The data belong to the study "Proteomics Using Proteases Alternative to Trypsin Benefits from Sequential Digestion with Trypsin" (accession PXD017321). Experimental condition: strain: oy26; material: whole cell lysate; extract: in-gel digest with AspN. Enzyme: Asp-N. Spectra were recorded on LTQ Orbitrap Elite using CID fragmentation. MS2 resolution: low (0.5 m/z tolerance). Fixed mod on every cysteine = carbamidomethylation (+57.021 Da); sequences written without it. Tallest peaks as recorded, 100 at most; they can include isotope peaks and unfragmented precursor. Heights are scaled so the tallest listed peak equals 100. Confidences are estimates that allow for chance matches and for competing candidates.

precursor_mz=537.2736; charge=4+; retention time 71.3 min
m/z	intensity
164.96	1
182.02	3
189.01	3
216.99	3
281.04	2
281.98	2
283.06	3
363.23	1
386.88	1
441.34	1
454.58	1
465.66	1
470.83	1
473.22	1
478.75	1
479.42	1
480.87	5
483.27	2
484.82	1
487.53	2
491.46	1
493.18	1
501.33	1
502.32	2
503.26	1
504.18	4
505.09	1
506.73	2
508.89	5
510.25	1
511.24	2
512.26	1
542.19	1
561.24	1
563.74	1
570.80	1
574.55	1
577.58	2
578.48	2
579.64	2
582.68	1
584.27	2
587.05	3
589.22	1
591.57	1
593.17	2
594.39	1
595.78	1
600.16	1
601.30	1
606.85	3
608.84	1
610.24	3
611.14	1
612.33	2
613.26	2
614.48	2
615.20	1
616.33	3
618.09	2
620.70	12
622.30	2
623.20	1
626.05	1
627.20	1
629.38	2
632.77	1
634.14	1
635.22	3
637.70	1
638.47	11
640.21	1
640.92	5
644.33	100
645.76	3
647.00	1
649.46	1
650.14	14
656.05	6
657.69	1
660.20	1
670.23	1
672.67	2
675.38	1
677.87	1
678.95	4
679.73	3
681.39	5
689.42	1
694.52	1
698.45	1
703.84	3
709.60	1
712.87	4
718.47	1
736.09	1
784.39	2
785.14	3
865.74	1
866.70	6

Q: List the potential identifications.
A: DTAKYPNGARWYKQIATY (firm, 99%)

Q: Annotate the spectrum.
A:
182.02 → y1
189.01 → a2
216.99 → b2
283.06 → y2
620.70 → y15+++
638.47 → y16-NH3+++ or y16-H2O+++
644.33 → y16+++
650.14 → y10++ or b17-NH3+++
678.95 → y11++

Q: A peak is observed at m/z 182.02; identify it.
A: It is y1 at m/z 182.02: the last residue (Y), charge 1+.

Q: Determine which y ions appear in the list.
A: y1, y2, y11, y15 and y16.

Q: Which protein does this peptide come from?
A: Elongation factor 1-beta (tef5, O74173), residues 46 to 63.

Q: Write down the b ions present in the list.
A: b2.